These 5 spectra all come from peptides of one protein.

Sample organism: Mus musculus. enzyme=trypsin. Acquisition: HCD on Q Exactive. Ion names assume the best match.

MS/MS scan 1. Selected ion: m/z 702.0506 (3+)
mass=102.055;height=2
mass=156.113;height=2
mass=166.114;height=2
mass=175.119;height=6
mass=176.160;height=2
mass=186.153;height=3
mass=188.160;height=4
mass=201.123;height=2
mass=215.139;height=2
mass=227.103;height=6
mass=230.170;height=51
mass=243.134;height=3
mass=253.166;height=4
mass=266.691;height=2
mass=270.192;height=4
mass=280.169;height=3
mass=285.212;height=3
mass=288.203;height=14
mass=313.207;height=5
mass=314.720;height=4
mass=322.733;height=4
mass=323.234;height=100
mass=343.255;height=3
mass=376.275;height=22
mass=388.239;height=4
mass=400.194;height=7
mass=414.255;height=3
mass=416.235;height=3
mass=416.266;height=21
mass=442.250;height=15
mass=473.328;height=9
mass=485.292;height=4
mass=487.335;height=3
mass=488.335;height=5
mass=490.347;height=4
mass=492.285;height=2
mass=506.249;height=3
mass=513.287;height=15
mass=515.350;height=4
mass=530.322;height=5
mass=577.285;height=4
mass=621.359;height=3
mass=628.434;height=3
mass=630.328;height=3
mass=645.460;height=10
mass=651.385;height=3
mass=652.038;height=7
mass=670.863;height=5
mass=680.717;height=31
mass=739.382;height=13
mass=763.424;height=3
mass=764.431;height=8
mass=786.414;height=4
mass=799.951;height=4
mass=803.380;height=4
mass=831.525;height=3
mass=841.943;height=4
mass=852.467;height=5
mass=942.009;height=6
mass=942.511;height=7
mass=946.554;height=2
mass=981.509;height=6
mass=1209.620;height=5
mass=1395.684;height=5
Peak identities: 376.275 (y1), 266.691 (y2++), 645.460 (y3), 323.234 (y3++), 831.525 (y5), 416.266 (y5++), 946.554 (y6), 530.322 (y7++), 651.385 (y9++), 764.431 (y11++), 799.951 (y12++), 506.249 (b2), 577.285 (b3), 803.380 (b5), 515.350 (y2-NH3), 628.434 (y3-NH3), 314.720 (y3-NH3++), 442.250 (b2-CH4SO), 513.287 (b3-CH4SO), 739.382 (b5-CH4SO), 852.467 (b6-CH4SO), 981.509 (b7-CH4SO), 1209.620 (b9-CH4SO), 1395.684 (b11-CH4SO), 680.717 (precursor-CH4SO+++), 102.055 (imm E), 230.170 (whole tag)
Sequence: [+229.1629]-M[+15.9949]EAPEIELDADLRK[+229.1629]
Chance of being right: 99%

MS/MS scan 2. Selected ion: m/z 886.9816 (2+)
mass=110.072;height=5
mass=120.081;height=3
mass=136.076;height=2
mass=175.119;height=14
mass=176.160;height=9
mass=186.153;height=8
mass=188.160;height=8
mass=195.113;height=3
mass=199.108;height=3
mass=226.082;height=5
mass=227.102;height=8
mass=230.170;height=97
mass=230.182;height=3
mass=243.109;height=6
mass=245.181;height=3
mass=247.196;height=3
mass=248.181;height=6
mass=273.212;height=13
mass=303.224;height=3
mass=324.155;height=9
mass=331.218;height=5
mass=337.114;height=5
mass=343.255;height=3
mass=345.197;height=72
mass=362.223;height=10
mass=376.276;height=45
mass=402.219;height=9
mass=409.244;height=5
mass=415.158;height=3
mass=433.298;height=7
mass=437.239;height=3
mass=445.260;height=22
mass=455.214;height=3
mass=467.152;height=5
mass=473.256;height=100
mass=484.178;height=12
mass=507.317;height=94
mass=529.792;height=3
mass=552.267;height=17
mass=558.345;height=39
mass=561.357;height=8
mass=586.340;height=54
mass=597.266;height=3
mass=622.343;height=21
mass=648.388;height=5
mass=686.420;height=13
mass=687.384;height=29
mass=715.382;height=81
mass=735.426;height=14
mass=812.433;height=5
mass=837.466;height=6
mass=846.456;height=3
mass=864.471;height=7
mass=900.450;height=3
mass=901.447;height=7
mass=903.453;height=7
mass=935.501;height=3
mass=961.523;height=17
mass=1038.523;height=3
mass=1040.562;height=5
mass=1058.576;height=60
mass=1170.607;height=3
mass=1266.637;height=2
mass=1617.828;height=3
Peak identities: 376.276 (y1), 507.317 (y2), 622.343 (y3), 735.426 (y4), 864.471 (y5), 961.523 (y6), 1058.576 (y7), 529.792 (y7++), 345.197 (b1), 473.256 (b2), 586.340 (b3), 715.382 (b4), 812.433 (b5), 1038.523 (b7), 1266.637 (b9), 846.456 (y5-H2O), 1040.562 (y7-H2O), 445.260 (a2), 558.345 (a3), 687.384 (a4), 195.113 (internal PP), 199.108 (internal EP-CO), 227.102 (internal EP), 324.155 (internal EPP), 437.239 (internal LEPP), 455.214 (internal PEID), 552.267 (internal PPEID), 230.170 (whole tag)
Sequence: [+229.1629]-DQLEPPEIDMK[+229.1629]
Chance of being right: 99%

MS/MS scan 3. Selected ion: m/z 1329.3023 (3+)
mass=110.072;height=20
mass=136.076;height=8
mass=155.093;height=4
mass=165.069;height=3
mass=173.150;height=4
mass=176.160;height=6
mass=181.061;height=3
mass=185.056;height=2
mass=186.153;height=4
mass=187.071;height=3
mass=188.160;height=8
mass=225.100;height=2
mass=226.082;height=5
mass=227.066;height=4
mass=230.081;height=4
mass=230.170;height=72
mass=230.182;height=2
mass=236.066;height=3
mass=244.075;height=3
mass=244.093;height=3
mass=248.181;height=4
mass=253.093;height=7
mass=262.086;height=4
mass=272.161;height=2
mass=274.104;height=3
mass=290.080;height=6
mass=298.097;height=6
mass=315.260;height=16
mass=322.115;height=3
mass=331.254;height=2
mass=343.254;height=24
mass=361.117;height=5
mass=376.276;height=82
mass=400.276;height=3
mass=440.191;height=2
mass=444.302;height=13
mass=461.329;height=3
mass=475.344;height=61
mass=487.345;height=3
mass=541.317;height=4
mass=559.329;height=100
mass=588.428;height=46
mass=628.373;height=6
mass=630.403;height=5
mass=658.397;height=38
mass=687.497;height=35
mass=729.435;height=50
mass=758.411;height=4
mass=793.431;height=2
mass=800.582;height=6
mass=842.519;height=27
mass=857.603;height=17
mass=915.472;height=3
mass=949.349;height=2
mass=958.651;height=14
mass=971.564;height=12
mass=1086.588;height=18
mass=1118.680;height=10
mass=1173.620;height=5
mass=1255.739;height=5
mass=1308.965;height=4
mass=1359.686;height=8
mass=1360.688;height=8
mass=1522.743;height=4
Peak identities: 376.276 (y1), 475.344 (y2), 588.428 (y3), 687.497 (y4), 800.582 (y5), 857.603 (y6), 958.651 (y7), 1118.680 (y8), 1255.739 (y9), 628.373 (y9++), 793.431 (y13++), 343.254 (b1), 444.302 (b2), 559.329 (b3), 658.397 (b4), 729.435 (b5), 842.519 (b6), 971.564 (b7), 1086.588 (b8), 1173.620 (b9), 1359.686 (b11), 1522.743 (b12), 541.317 (b3-H2O), 315.260 (a1), 630.403 (a4), 187.071 (internal GE), 225.100 (internal DH-CO), 226.082 (internal NE-H2O), 244.075 (internal C[+57.0215]T-H2O), 244.093 (internal NE), 253.093 (internal DH), 262.086 (internal C[+57.0215]T), 272.161 (internal TGI), 274.104 (internal SGE), 290.080 (internal C[+57.0215]E), 298.097 (internal HC[+57.0215]), 361.117 (internal C[+57.0215]EA), 110.072 (imm H), 136.076 (imm Y), 230.170 (whole tag), 1360.688 (b11 M+1)
Sequence: [+229.1629]-LTDVAIEDSGEYM[+15.9949]C[+57.0215]EAQNEAGSDHC[+57.0215]TGIVIVK[+229.1629]
Chance of being right: 99%

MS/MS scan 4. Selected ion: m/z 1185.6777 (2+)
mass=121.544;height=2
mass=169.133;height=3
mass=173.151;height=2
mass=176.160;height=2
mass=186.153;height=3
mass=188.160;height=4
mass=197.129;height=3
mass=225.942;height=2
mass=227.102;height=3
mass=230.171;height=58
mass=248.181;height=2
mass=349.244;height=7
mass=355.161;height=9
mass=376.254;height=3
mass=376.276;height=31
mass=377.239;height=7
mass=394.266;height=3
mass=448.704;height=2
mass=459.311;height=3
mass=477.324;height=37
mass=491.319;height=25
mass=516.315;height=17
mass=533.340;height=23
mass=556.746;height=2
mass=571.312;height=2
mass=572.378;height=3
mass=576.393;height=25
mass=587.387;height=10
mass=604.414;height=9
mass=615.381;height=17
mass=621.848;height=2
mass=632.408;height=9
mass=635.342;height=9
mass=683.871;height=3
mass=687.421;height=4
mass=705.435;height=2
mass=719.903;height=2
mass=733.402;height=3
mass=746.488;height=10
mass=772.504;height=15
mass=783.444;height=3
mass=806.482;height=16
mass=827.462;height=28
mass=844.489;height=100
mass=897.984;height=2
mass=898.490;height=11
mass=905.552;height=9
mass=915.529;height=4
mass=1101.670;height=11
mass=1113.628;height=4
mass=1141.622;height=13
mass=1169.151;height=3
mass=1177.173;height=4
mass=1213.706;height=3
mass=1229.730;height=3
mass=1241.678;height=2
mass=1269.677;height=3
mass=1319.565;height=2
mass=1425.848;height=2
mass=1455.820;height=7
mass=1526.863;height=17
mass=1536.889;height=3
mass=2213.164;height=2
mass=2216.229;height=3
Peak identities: 376.276 (y1), 477.324 (y2), 576.393 (y3), 705.435 (y4), 806.482 (y5), 905.552 (y6), 1101.670 (y8), 1229.730 (y9), 1455.820 (y11), 1526.863 (y12), 377.239 (b1), 533.340 (b2), 632.408 (b3), 844.489 (b5), 915.529 (b6), 1141.622 (b8), 571.312 (b8++), 1269.677 (b9), 635.342 (b9++), 683.871 (b10++), 733.402 (b11++), 897.984 (b14++), 459.311 (y2-H2O), 687.421 (y4-H2O), 719.903 (y11-NH3++), 516.315 (b2-NH3), 827.462 (b5-NH3), 349.244 (a1), 604.414 (a3), 1113.628 (a8), 1241.678 (a9), 1177.173 (precursor-NH3++), 169.133 (internal VP-CO), 197.129 (internal VP), 227.102 (internal PE), 355.161 (internal PEQ), 230.171 (whole tag)
Sequence: [+229.1629]-FRVPDAPEQPVVTEVTK[+229.1629]
Chance of being right: 99%

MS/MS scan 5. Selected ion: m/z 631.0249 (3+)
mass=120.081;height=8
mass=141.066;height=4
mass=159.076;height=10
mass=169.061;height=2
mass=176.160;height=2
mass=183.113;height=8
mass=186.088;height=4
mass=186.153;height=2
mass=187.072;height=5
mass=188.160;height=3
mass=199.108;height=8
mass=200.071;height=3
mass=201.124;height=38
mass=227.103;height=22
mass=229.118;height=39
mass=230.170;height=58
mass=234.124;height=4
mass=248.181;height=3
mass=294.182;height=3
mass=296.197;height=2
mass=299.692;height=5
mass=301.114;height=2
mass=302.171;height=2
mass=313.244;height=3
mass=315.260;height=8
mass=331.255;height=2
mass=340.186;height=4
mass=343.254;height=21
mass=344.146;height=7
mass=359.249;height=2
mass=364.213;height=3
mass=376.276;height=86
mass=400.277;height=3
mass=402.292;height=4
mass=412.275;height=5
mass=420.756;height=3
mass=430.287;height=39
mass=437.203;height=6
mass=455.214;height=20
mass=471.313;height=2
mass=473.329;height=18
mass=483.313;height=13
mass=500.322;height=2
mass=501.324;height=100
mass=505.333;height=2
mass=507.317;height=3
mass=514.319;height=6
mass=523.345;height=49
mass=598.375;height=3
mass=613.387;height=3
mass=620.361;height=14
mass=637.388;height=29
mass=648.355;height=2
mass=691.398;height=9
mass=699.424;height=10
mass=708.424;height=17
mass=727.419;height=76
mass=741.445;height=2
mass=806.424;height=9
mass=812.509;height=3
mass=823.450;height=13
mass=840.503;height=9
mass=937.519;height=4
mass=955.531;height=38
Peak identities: 376.276 (y1), 523.345 (y2), 637.388 (y3), 708.424 (y4), 823.450 (y5), 343.254 (b1), 430.287 (b2), 501.324 (b3), 598.375 (b4), 727.419 (b5), 840.503 (b6), 955.531 (b7), 359.249 (y1-NH3), 505.333 (y2-H2O), 620.361 (y3-NH3), 691.398 (y4-NH3), 806.424 (y5-NH3), 412.275 (b2-H2O), 483.313 (b3-H2O), 937.519 (b7-H2O), 315.260 (a1), 402.292 (a2), 473.329 (a3), 699.424 (a5), 812.509 (a6), 141.066 (internal SA-H2O), 159.076 (internal SA), 186.088 (internal AN), 187.072 (internal DA), 199.108 (internal PE-CO), 201.124 (internal LD-CO), 227.103 (internal PE), 229.118 (internal LD), 301.114 (internal DAN), 340.186 (internal PEL), 344.146 (internal DID), 455.214 (internal PELD), 120.081 (imm F), 230.170 (whole tag)
Sequence: [+229.1629]-LSAPELDIDANFK[+229.1629]
Chance of being right: 99%

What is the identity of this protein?
Titin (Ttn, A2ASS6).